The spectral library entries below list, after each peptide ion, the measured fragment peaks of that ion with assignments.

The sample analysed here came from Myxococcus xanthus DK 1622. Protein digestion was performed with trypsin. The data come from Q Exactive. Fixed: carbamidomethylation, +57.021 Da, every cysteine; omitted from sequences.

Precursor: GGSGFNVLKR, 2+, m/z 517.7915
72.082 (34) V immonium
74.061 (19)
84.045 (19)
84.082 (29) K-NH3 immonium
86.097 (88) L/I immonium
87.056 (22) a2
88.040 (7)
101.072 (14)
102.056 (13)
104.054 (10)
110.072 (14)
115.051 (20) b2
120.081 (83) F immonium
129.103 (44)
136.076 (17)
143.082 (14)
145.061 (12) int(GS)
147.076 (12)
147.113 (10)
156.077 (15)
157.061 (9)
158.092 (9) y1-NH3
159.077 (12)
169.133 (10)
171.076 (9)
173.129 (11)
174.087 (10) a3
175.119 (100) y1
177.102 (15) int(GF-CO)
184.072 (15) b3-H2O
187.144 (17)
197.128 (13)
198.088 (12)
201.124 (11)
202.083 (15) b3
205.097 (8) int(GF)
215.139 (10)
232.140 (8)
241.094 (28) b4-H2O
251.068 (17)
259.105 (11) b4
274.120 (10)
303.214 (30) y2
315.209 (12) y5²⁺
339.167 (7)
360.166 (14)
378.178 (18) a5
388.743 (23) y6²⁺
406.173 (9) b5
416.298 (51) y3
417.254 (35) y7²⁺
451.765 (9) y8-H2O²⁺
460.770 (50) y8²⁺
489.281 (22) y9²⁺
500.273 (10)
508.787 (22) prec-H2O²⁺
515.368 (32) y4
612.383 (20) y5-NH3
629.410 (77) y5
650.317 (8)
776.480 (31) y6
795.400 (11)
833.499 (32) y7
920.528 (9) y8
Posterior probability: 99%